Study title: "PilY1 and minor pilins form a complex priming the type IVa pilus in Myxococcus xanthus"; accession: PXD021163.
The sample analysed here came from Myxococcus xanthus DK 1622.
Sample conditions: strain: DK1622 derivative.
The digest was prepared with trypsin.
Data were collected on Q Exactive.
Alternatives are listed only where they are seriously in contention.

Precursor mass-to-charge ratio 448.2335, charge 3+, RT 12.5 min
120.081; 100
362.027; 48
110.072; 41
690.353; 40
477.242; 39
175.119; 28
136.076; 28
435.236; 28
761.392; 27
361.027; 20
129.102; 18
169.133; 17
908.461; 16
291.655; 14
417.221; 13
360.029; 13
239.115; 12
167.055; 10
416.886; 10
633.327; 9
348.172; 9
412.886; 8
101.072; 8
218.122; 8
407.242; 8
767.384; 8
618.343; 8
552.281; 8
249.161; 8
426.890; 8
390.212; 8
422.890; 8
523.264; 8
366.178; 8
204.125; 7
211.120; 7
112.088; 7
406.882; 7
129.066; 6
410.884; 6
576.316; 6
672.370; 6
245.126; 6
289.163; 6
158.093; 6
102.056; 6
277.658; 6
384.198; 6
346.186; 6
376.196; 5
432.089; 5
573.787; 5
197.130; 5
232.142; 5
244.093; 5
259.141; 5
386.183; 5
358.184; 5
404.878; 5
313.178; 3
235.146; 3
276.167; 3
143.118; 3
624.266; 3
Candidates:
1) PVTHFAGGVSNTR (0.99)
Modifications: none | Calculated monoisotopic mass: 1341.6789 Da | Backbone bonds with an ion: 11 of 12 | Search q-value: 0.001 | Organism: Myxococcus xanthus | Neutral mass: 1341.679 Da | Order not shown by the fragments: P1-V2
Ion assignments:
120.081; 100 = immonium F
362.027; 48 = unassigned
110.072; 41 = immonium H
690.353; 40 = y7
477.242; 39 = y4
175.119; 28 = y1
136.076; 28 = unassigned
435.236; 28 = b4
761.392; 27 = y8
361.027; 20 = unassigned
129.102; 18 = unassigned
169.133; 17 = a2
908.461; 16 = y9
291.655; 14 = b5 2+
417.221; 13 = b4-H2O
360.029; 13 = unassigned
239.115; 12 = int(TH)
167.055; 10 = unassigned
416.886; 10 = unassigned
633.327; 9 = y6
348.172; 9 = unassigned
412.886; 8 = unassigned
101.072; 8 = int(AG-CO)
218.122; 8 = b4 2+
407.242; 8 = a4
767.384; 8 = b8
618.343; 8 = unassigned
552.281; 8 = unassigned
249.161; 8 = unassigned
426.890; 8 = unassigned
390.212; 8 = y3
422.890; 8 = unassigned
523.264; 8 = y10 2+
366.178; 8 = unassigned
204.125; 7 = unassigned
211.120; 7 = int(TH-CO)
112.088; 7 = immonium R-NH3
406.882; 7 = unassigned
129.066; 6 = int(AG)
410.884; 6 = unassigned
576.316; 6 = y5
672.370; 6 = unassigned
245.126; 6 = unassigned
289.163; 6 = unassigned
158.093; 6 = y1-NH3
102.056; 6 = unassigned
277.658; 6 = unassigned
384.198; 6 = b8 2+
346.186; 6 = unassigned
376.196; 5 = unassigned
432.089; 5 = unassigned
573.787; 5 = y11 2+
197.130; 5 = b2
232.142; 5 = unassigned
244.093; 5 = unassigned
259.141; 5 = y2-NH3
386.183; 5 = int(THF)
358.184; 5 = unassigned
404.878; 5 = unassigned
313.178; 3 = unassigned
235.146; 3 = unassigned
276.167; 3 = y2
143.118; 3 = unassigned
624.266; 3 = unassigned